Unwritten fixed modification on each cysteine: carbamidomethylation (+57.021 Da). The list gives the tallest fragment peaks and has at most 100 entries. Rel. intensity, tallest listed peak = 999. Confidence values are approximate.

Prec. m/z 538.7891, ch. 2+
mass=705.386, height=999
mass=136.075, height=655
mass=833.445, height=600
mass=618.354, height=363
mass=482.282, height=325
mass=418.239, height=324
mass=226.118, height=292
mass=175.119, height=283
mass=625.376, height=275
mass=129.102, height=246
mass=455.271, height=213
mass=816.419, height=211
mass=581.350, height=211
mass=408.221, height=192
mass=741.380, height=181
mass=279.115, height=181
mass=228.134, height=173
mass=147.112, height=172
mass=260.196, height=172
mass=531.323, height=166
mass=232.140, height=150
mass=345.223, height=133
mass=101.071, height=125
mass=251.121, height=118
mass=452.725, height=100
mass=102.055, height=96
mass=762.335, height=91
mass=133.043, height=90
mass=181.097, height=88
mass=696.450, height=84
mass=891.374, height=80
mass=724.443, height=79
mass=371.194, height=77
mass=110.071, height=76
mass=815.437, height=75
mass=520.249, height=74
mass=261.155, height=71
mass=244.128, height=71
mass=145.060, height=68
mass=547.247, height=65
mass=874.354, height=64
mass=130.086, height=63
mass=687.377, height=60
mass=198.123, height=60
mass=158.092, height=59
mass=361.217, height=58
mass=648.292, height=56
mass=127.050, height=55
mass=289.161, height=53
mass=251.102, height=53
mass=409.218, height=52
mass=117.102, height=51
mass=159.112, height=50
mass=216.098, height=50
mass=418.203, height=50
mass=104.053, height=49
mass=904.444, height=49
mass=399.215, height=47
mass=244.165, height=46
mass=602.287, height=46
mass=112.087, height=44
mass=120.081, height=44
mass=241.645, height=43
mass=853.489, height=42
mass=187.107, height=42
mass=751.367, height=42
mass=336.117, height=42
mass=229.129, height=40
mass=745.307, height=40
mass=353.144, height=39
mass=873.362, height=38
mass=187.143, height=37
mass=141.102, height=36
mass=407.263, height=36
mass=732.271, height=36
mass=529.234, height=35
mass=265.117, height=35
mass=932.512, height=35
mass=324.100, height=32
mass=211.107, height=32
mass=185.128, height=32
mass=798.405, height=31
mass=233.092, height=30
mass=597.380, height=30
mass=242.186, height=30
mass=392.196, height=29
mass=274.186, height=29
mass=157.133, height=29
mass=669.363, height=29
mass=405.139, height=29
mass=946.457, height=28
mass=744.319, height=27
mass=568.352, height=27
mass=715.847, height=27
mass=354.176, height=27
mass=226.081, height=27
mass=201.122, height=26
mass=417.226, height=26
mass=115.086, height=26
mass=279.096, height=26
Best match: GSVQSSLGSVR (prob. 0.99)
Molecular formula: C43H77N15O17; Calculated mass: 1075.5622 Da; Intensity explained: 40%; Protein: Polycystic kidney disease 2-like 1 protein isoform X1 (LOC116307689, A0A6P8J2P7); Measured neutral mass: 1075.564 Da
Identified fragments: y1 at 175.12 | y2 at 274.19 | y3 at 361.22 | y4 at 418.24 | y5 at 531.32 | y6 at 618.35 | y7 at 705.39 | y8 at 833.45 | y8^2+ at 417.23 | y9 at 932.51 | b2 at 145.06 | b3 at 244.13 | y1-17 at 158.09 | y7-18 at 687.38 | y8-18 at 815.44 | y8-17 at 816.42 | y8-18^2+ at 408.22 | b2-18 at 127.05 | b3-18 at 226.12 | b4-18 at 354.18 | imm. Q at 101.07 | imm. R-17 at 112.09

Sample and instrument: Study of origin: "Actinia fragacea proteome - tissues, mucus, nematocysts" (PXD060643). The sample comes from Actinia fragacea. The sample: material: nematocysts; extract: SDT buffer protein extract, trypsin digest. Protease for the digest: trypsin. Which instrument? Q Exactive HF.